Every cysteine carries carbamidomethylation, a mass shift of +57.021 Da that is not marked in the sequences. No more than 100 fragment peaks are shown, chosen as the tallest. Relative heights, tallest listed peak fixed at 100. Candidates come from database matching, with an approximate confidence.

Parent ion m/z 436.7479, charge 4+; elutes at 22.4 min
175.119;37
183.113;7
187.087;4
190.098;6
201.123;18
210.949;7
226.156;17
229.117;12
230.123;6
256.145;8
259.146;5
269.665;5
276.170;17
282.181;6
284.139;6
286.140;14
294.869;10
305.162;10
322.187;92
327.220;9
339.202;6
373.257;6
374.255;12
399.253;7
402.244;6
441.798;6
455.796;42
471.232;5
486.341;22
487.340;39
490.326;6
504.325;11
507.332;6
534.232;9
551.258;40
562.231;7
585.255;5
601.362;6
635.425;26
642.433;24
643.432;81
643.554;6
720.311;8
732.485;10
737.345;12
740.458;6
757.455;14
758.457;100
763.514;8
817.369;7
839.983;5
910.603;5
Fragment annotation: 175.12: y1, 259.15: b2-NH3, 276.17: b2, 282.18: internal PAL, 305.16: y2-NH3, 322.19: y2, 399.25: b7++, 455.80: b8++, 504.33: b9++, 507.33: internal PKPAL, 534.23: y4-NH3, 551.26: y4, 720.31: y5-NH3, 737.35: y5, 817.37: y6-NH3
Matches:
- FKKPKPALPWNDFR: confident
Modified residues: none
Backbone bonds with an ion: 7 of 13
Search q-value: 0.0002
Order taken from the database: F1-K2, K3-A7, N11-D12

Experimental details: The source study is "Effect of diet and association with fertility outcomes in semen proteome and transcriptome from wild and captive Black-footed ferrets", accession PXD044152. Source species: Mustela nigripes. Sample details: material: semen (pooled by diet group); method: C18 nanoLC 60 min, Orbitrap Exploris 480, data-dependent acquisition. The proteins underwent trypsin digestion.